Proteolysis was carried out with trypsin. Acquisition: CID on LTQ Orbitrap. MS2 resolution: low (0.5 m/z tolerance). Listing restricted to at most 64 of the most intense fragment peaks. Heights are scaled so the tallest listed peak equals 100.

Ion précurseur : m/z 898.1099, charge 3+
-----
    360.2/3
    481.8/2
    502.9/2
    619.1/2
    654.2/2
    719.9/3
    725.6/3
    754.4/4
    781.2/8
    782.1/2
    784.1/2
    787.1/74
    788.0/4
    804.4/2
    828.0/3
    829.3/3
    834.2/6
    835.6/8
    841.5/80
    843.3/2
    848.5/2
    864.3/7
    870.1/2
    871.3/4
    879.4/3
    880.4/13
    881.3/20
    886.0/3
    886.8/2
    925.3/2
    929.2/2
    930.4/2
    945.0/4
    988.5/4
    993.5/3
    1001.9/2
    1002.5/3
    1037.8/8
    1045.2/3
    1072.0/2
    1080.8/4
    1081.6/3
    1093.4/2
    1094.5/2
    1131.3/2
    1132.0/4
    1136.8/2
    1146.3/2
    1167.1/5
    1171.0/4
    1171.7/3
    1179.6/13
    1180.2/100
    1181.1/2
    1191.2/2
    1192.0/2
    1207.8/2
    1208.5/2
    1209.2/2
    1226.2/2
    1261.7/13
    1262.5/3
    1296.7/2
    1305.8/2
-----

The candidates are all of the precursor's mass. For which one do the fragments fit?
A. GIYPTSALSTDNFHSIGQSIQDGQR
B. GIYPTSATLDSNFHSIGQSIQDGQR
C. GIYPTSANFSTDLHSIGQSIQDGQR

Answer C: GIYPTSANFSTDLHSIGQSIQDGQR.

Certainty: 99%
Interpreted peaks: y3 (360.2), y9 (988.5), y13(2+) (719.9), y15(2+) (828.0), y17(2+) (945.0), y19(2+) (1037.8), y22(2+) (1180.2), y22(3+) (787.1), y23(2+) (1261.7), y23(3+) (841.5), b8 (804.4), b17(2+) (881.3), b22(2+) (1167.1)